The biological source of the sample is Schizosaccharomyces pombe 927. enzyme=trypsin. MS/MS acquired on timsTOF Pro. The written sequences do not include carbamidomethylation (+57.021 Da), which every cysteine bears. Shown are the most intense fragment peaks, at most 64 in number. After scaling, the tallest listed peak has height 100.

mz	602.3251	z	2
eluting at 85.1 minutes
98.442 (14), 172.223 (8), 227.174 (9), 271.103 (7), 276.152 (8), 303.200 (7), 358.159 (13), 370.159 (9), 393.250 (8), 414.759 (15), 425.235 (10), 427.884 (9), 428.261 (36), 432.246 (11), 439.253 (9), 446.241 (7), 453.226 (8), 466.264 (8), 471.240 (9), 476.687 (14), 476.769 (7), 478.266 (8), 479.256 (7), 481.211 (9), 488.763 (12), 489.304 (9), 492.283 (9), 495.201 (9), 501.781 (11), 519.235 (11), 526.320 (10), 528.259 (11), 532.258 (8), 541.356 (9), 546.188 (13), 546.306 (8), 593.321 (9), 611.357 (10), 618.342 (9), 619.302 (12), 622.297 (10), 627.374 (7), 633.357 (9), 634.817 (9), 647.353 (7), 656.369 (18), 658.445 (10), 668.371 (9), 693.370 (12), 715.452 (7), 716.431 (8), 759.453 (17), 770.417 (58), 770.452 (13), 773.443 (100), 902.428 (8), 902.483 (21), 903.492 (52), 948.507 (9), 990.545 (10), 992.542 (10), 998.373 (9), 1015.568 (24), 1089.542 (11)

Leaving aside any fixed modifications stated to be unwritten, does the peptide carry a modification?
No.

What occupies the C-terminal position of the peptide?
K, lysine.

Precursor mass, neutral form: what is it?
1202.636 Da, calculated as (m/z − 1.00728) × 2.

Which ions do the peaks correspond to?
* 303.200 = y3
* 432.246 = y4
* 773.443 = y7
* 902.483 = y8
* 1015.568 = y9
* 593.321 = precursor-H2O++
* 358.159 = int LED

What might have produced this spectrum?
STLEDLLEGVK - 99%

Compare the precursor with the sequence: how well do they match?
Referenced to the computed m/z of 602.3270, the error is -3.1 ppm.

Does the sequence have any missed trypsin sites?
None.

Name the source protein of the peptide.
Probable ubiquitin carboxyl-terminal hydrolase 12 (ubp12, O60079), residues 198 to 208.

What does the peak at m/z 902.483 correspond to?
What appears at m/z 902.483 is y8, namely the last 8 residues (EDLLEGVK), charge 1+.